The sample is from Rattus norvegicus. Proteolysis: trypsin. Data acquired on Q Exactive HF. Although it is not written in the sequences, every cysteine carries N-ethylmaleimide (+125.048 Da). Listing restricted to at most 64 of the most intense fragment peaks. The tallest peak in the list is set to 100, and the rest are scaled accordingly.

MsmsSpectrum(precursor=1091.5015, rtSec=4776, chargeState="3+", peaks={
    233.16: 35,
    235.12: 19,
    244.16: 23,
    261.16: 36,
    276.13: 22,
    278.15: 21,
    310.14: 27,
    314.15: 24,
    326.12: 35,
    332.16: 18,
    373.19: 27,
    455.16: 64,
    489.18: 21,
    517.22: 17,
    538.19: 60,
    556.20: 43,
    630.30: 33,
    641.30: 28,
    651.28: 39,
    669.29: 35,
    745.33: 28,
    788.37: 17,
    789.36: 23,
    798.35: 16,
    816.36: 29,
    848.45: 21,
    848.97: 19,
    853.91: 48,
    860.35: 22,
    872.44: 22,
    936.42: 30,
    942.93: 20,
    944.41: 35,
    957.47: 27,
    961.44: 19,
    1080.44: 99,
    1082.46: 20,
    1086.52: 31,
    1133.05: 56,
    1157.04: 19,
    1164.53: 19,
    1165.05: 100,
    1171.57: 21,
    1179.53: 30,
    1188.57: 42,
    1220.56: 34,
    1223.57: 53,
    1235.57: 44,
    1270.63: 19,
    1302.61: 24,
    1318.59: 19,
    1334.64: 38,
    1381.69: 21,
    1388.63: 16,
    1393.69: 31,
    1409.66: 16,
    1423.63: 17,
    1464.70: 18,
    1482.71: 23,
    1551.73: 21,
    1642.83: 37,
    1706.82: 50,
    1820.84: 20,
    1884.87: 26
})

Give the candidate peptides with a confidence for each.
CPETLFQPSFIGM(ox)ESAGIHETTYNSIMK (prob. 99%)

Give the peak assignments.
1165.05	y21++
455.16	b3
538.19	b4-H2O
1223.57	y10
556.20	b4
651.28	b5-H2O
261.16	int LF
233.16	int LF-CO
944.41	b7
669.29	b5
326.12	b2
1220.56	y22-NH3++
1393.69	y12
1086.52	y9
816.36	b6
641.30	a5
373.19	int FQP
957.47	y8
1884.87	y17
1302.61	y23++
314.15	int PSF-H2O
276.13	int FQ
1551.73	y14
278.15	y2
1820.84	y17-CH4SO
942.93	y17++
332.16	int PSF
1464.70	y13
788.37	a6
1409.66	y25++
1388.63	b11
798.35	b6-H2O

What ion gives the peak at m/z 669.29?
m/z 669.29 represents b5, namely the first 5 residues (CPETL), charge 1+.

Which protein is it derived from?
Actin, alpha skeletal muscle (Acta1, P68136), residues 259 to 286 (not unique: other genes encoding it, 3).